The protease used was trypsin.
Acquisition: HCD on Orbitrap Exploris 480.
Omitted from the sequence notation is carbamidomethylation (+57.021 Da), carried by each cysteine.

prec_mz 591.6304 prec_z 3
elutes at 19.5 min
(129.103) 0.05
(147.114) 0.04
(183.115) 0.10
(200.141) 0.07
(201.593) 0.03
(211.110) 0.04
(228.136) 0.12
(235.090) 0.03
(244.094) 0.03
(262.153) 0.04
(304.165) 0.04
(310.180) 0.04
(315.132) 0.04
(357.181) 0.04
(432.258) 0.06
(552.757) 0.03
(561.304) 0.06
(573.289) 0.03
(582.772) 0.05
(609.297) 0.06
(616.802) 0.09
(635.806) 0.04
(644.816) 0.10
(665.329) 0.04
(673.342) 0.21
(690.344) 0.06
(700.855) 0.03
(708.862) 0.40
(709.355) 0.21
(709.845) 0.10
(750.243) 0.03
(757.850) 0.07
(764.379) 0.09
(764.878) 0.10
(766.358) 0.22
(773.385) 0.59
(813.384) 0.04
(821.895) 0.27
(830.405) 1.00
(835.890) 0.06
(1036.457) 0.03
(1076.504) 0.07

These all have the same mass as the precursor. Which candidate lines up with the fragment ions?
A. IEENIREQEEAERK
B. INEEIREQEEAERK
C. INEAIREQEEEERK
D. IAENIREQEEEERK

C; INEAIREQEEEERK. b and y ions that find a matching peak: 4 for A, 8 for B, 12 for C and 8 for D.

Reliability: secure
Annotation:
mz,ion
129.103,y1-H2O
147.114,y1
200.141,a2
211.110,b2-NH3
228.136,b2
244.094,internal-NE
315.132,internal-NEA
357.181,b3
432.258,y3
561.304,y4
616.802,y9^2
673.342,y10^2
690.344,y5
708.862,y11^2
764.379,y12-H2O^2
764.878,y12-NH3^2
773.385,y12^2
821.895,y13-NH3^2
830.405,y13^2
1076.504,y8